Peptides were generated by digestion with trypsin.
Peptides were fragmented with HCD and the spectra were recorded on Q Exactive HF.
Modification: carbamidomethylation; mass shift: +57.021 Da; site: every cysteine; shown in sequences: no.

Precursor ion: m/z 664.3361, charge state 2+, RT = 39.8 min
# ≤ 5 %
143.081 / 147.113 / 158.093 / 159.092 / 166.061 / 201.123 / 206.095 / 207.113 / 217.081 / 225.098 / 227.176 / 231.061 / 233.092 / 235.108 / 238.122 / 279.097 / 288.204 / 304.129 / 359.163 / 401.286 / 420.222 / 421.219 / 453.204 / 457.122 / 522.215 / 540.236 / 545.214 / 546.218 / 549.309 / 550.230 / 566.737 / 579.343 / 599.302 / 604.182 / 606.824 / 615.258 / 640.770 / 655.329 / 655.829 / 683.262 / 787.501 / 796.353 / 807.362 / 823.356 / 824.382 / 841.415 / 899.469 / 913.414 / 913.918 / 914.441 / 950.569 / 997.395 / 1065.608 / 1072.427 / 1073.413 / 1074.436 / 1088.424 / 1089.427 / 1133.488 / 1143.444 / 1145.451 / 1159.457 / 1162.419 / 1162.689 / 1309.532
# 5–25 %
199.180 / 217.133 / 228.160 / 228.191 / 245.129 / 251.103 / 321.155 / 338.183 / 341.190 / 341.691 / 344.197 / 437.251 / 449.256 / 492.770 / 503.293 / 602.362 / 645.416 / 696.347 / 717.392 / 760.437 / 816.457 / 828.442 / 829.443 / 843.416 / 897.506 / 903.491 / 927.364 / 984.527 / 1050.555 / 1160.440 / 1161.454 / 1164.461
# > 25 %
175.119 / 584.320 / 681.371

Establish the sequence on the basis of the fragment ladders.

The precursor is at m/z 664.3361, its charge is 2+, and its neutral mass is 1326.658 Da.

y ions read from the C-terminal end; the starting point is water plus a proton (19.018):
y1 175.119: +156.101 = R
y2 288.204: +113.085 = L/I
y3 401.286: +113.082 = L/I
y5 645.416: +244.130 = a gap that could be F + P, or L/I + M
y6 760.437: +115.021 = D
y7 897.506: +137.069 = H
y8 984.527: +87.021 = S
From the last y ion to the intact peptide (MH+): 343.14 = an unread stretch

b ladder (N-terminus first), start = proton (1.007):
b2 231.061: +230.054 = tentatively D + D
b(n) 683.262: +452.201 = an unread stretch
b(n) 796.353: +113.091 = L/I

From b 231.061, y 984.527 and the neutral mass: 113.08 = L/I
From b 796.353, y 401.286 and the neutral mass: 131.03 = M

Reading, N- to C-terminus: [230.054 Da]LSHDLMLLR (unresolved stretches are given as masses). L = Leu or Ile.

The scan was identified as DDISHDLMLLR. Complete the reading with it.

- DD: calculated 230.054, observed 230.054
Total: 1326.660 Da calculated, 1326.658 Da from the precursor.

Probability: 99%
Fragment annotation:
  158.093 y1-NH3
  175.119 y1
  231.061 b2
  288.204 y2
  401.286 y3
  449.256 y7 2+
  492.770 y8 2+
  549.309 y9 2+
  550.230 b5-H2O
  606.824 y10 2+
  645.416 y5
  655.329 prec-H2O 2+
  655.829 prec-NH3 2+
  683.262 b6
  760.437 y6
  796.353 b7
  897.506 y7
  984.527 y8